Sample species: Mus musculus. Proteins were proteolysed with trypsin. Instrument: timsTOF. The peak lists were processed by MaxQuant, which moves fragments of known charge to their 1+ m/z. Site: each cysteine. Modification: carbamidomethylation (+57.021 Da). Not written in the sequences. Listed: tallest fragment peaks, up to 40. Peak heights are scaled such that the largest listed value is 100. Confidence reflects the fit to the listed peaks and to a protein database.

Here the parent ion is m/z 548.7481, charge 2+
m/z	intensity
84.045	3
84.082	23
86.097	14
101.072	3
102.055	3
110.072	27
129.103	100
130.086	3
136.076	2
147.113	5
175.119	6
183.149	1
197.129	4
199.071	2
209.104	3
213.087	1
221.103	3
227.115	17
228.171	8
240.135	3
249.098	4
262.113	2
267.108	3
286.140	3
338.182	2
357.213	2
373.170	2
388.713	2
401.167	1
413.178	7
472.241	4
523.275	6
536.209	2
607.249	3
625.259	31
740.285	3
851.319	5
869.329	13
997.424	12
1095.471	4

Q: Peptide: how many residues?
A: 10 residues in total.

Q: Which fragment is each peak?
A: [(227.115, "y2 +HA"), (413.178, "y4 +GE"), (625.259, "y6 +PD"), (740.285, "y7 +D"), (869.329, "y8 +E"), (997.424, "y9 +K"), (228.171, "b2 +VK"), (357.213, "b3 +E"), (472.241, "b4 +D"), (209.104, "y2-H2O"), (607.249, "y6-H2O"), (851.319, "y8-H2O"), (373.170, "KED internal"), (536.209, "PDGEH internal"), (84.045, "E-H2O immonium"), (84.082, "K-NH3 immonium"), (102.055, "E immonium"), (110.072, "H immonium")]

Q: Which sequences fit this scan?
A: VKEDPDGEHA, 0.99

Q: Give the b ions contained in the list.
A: b2, b3 and b4.

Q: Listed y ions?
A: y2, y4, y6, y7, y8 and y9.